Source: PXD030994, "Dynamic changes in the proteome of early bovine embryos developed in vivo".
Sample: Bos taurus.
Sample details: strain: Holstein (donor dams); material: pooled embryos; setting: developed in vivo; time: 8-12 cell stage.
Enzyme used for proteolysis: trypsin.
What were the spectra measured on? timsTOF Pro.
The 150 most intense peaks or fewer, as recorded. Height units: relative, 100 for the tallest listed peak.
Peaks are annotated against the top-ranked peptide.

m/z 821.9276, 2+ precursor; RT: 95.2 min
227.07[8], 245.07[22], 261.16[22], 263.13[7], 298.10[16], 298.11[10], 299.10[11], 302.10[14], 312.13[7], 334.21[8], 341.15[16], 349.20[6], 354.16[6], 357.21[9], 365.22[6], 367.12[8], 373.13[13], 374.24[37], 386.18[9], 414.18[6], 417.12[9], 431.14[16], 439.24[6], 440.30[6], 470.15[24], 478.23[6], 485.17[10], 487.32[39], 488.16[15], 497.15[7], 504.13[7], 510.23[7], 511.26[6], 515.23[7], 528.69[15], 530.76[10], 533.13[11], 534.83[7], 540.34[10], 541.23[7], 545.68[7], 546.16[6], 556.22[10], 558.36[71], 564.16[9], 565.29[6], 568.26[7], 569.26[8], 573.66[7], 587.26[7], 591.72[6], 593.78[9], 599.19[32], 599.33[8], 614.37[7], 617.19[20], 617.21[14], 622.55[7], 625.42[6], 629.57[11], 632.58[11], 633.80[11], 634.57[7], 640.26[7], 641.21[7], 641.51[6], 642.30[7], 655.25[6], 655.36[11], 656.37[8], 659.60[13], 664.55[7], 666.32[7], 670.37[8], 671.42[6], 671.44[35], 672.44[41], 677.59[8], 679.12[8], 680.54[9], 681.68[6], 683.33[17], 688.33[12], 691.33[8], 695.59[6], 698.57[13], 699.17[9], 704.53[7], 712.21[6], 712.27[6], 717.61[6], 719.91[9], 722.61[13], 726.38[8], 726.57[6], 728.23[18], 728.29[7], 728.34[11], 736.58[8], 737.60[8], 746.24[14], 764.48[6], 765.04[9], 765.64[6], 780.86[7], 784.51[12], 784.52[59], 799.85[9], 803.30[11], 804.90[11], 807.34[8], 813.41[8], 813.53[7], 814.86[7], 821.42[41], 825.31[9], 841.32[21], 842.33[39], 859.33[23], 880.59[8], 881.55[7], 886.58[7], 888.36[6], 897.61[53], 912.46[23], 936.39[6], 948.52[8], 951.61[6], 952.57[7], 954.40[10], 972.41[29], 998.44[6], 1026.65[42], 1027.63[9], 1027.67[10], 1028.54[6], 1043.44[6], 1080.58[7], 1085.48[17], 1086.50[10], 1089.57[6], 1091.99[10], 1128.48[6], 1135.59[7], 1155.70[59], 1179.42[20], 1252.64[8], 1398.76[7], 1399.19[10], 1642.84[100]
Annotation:
m/z 261.16: y2+ +NK
m/z 374.24: y3+ +L
m/z 487.32: y4+ +L
m/z 558.36: y5+ +A
m/z 671.44: y6+ +L
m/z 784.52: y7+ +L
m/z 897.61: y8+ +L
m/z 1026.65: y9+ +E
m/z 1155.70: y10+ +E
m/z 1398.76: y13+ +ADG
m/z 245.07: b2+ +ED
m/z 431.14: b4+ +AD
m/z 488.16: b5+ +G
m/z 617.21: b6+ +E
m/z 746.24: b7+ +E
m/z 859.33: b8+ +L
m/z 972.41: b9+ +L
m/z 1085.48: b10+ +L
m/z 357.21: y3-NH3+
m/z 880.59: y8-NH3+
m/z 655.36: y12-H2O++
m/z 227.07: b2-H2O+
m/z 298.11: b3-H2O+
m/z 470.15: b5-H2O+
m/z 599.19: b6-H2O+
m/z 728.23: b7-H2O+
m/z 841.32: b8-H2O+
m/z 954.40: b9-H2O+
m/z 813.41: precursor-NH3++
m/z 1642.84: precursor+
m/z 302.10: internal DAD
m/z 373.13: internal ADGE
Candidate peptides: {"EDADGEELLLALLNK": "firm, 99%"}
Mods: none
Molecular formula: C71H119N17O27
Species: Bos taurus
Neutral mass: 1641.841 Da
Order not fixed by the main ion series: E1-D2, A3-D4, N14-K15